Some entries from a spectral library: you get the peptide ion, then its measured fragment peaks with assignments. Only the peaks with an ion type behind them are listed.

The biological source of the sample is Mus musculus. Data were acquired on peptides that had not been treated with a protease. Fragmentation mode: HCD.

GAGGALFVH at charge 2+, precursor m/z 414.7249
101.072 ... 80 <a(2)>
110.072 ... 25 <imm H>
115.051 ... 5 <GG internal>
120.081 ... 19 <imm F>
129.066 ... 65 <b(2)>
156.077 ... 100 <y(1)>
186.088 ... 26 <b(3)>
242.150 ... 5 <GAL internal>
243.109 ... 5 <b(4)>
255.146 ... 37 <y(2)>
299.172 ... 9 <GGAL internal>
402.215 ... 27 <y(3)>
405.718 ... 10 <prec-H2O^2+>
515.299 ... 23 <y(4)>
586.336 ... 8 <y(5)>
643.358 ... 11 <y(6)>
700.379 ... 37 <y(7)>
P(correct): 99%